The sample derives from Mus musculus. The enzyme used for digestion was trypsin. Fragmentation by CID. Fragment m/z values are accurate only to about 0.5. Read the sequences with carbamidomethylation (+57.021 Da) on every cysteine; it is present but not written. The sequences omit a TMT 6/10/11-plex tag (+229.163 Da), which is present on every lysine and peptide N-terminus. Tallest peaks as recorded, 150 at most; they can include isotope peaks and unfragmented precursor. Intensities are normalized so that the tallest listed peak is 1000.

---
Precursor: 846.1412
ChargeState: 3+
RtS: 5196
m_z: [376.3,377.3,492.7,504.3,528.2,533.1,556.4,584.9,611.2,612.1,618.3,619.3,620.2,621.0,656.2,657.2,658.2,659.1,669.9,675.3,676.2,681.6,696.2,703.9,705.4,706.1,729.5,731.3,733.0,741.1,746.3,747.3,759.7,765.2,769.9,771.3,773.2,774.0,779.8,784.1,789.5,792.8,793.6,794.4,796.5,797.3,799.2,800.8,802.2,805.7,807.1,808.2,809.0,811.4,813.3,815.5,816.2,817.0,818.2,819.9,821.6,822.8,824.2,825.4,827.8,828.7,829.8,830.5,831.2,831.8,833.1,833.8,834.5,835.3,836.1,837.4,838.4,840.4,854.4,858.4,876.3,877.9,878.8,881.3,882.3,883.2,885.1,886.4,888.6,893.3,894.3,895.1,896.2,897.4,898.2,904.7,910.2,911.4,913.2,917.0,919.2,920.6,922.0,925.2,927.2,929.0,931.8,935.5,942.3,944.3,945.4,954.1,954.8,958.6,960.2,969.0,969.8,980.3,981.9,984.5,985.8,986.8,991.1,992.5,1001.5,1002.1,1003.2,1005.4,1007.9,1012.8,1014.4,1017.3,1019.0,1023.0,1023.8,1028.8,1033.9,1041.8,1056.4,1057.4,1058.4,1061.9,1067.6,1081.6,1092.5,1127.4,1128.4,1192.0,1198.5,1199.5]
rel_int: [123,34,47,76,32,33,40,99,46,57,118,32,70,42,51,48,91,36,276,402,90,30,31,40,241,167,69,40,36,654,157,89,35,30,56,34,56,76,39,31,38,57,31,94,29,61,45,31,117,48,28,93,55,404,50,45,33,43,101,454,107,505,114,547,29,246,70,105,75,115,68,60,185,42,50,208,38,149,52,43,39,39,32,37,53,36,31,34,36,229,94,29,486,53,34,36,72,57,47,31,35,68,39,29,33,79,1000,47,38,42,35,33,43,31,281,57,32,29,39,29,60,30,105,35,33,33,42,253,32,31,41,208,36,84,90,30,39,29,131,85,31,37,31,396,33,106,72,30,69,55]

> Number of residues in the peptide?
19 residues.

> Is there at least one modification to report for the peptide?
No, nothing to report.

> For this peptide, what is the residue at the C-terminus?
K, lysine.

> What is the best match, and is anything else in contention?
1) NQLVLFHSAVAAYFAGNQK [0.99]

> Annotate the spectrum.
376.3 y1; 618.3 y3; 675.3 y4; 746.3 y5; 893.3 y6; 1056.4 y7; 1127.4 y8; 1198.5 y9; 1081.6 b7; 584.9 b8++; 669.9 b10++; 705.4 b11++; 741.1 b12++; 822.8 b13++; 896.2 b14++; 931.8 b15++; 960.2 b16++; 1017.3 b17++; 840.4 p-H2O+++; 377.3 y1 iso1; 619.3 y3 iso1; 676.2 y4 iso1; 747.3 y5 iso1; 894.3 y6 iso1; 1057.4 y7 iso1; 1128.4 y8 iso1; 1199.5 y9 iso1

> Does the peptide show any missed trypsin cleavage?
No.